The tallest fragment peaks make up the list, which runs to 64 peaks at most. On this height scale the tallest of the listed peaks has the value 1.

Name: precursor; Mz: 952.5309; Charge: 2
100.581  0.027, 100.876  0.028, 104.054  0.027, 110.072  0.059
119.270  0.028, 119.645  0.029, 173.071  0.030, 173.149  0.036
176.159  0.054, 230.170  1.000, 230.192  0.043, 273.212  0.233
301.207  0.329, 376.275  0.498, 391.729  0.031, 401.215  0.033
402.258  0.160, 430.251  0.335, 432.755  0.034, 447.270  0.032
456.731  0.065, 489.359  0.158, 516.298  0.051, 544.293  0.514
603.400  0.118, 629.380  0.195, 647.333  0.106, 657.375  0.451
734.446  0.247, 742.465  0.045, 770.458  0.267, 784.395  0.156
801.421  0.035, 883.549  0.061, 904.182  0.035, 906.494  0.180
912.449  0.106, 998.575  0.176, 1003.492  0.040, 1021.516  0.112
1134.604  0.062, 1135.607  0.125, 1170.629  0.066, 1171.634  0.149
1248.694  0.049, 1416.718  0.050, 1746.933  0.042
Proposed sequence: [TMT6plex]-AENLLLDGDMNIK[TMT6plex] (99%)
Modified residues: a TMT 6/10/11-plex tag on the N-terminus and a TMT 6/10/11-plex tag on K13
Molecular formula: C77[13C]8H144N18[15N]2O26S
Theoretical neutral mass: 1903.0490 Da
Bond coverage: 11 of 12
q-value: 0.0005
Order not shown by the fragments: G8-D9
Ions assigned:
mz,ion
104.054,immonium M
230.170,tag ion
273.212,a(1)
301.207,b(1)
376.275,y(1)
402.258,a(2)
430.251,b(2)
489.359,y(2)
516.298,a(3)
544.293,b(3)
603.400,y(3)
629.380,a(4)
657.375,b(4)
734.446,y(4)
742.465,a(5)
770.458,b(5)
883.549,b(6)
906.494,y(6)
998.575,b(7)
1003.492,y(7)-H2O
1021.516,y(7)
1134.604,y(8)
1170.629,b(9)

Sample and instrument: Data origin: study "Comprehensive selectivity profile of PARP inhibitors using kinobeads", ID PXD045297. The sample under study is from Homo sapiens. Sample conditions: material: lysate mix of HEK293, K-562, HepG2 cells and placenta; method: kinobeads pull-down, TMT labelled. Digested with trypsin.